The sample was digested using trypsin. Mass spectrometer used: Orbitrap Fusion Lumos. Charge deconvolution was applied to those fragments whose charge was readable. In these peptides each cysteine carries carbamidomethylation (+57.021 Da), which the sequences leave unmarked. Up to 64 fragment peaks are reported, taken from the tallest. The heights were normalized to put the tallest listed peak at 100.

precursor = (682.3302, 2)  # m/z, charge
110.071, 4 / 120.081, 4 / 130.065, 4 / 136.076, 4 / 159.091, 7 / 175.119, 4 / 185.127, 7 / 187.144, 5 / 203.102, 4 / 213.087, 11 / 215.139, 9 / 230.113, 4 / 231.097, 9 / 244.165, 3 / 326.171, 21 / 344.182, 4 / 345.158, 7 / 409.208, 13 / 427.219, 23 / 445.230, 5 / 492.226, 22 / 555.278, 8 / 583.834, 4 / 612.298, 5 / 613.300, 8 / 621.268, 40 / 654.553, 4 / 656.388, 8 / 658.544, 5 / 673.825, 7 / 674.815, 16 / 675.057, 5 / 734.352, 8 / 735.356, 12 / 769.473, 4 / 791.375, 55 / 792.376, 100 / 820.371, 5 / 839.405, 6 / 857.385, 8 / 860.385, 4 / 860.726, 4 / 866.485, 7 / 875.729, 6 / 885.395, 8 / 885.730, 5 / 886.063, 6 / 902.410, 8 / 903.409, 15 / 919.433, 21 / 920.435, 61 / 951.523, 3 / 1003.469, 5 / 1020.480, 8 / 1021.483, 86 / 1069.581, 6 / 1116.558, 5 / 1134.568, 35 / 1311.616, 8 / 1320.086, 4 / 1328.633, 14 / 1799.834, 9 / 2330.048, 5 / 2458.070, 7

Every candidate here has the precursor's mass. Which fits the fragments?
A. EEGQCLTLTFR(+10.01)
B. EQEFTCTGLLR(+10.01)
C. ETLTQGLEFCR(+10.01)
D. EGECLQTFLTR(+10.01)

C
Matched ions (b and y): 1 for A, 1 for B, 11 for C and 1 for D.

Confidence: 99%
Fragment ions:
185.13 y1
345.16 y2
492.23 y3
621.27 y4
734.35 y5
791.38 y6
919.43 y7
1020.48 y8
231.10 b2
344.18 b3
445.23 b4
902.41 y7-NH3
213.09 b2-H2O
326.17 b3-H2O
427.22 b4-H2O
555.28 b5-H2O
612.30 b6-H2O
203.10 a2
120.08 Imm-F